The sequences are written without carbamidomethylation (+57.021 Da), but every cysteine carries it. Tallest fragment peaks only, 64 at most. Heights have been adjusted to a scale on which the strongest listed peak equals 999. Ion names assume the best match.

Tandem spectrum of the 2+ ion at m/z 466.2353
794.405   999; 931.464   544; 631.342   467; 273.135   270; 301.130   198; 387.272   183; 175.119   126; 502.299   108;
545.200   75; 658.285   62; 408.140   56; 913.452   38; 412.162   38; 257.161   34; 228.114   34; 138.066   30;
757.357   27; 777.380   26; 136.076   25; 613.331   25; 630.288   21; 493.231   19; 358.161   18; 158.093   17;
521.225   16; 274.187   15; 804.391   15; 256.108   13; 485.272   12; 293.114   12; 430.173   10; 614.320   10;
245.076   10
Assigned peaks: 175.119: y1, 274.187: y2, 387.272: y3, 502.299: y4, 631.342: y5, 794.405: y6, 301.130: b2, 430.173: b3, 545.200: b4, 658.285: b5, 757.357: b6, 158.093: y1-NH3, 257.161: y2-NH3, 485.272: y4-NH3, 613.331: y5-H2O, 614.320: y5-NH3, 777.380: y6-NH3, 412.162: b3-H2O, 273.135: a2, 630.288: a5, 931.464: prec, 245.076: internal-ED, 293.114: internal-YE, 358.161: internal-EDI, 408.140: internal-YED, 521.225: internal-YEDI, 136.076: Imm-Y
Peptide call: HYEDIVR
Match confidence: high, 99%
Formula: C41H62N12O13 | Calculated monoisotopic mass: 930.4559 Da | Precursor error: +0.1 ppm | Explained intensity: 96% | Bonds covered: 6 of 6 | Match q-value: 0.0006 | Observed mass: 930.456 Da | Stretches of unproven order: none

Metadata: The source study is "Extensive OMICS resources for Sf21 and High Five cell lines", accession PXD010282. The study's record names Spodoptera frugiperda and Trichoplusia ni. The proteins had been digested by trypsin. Fragments with a clear isotope pattern were recalculated as singly charged ions.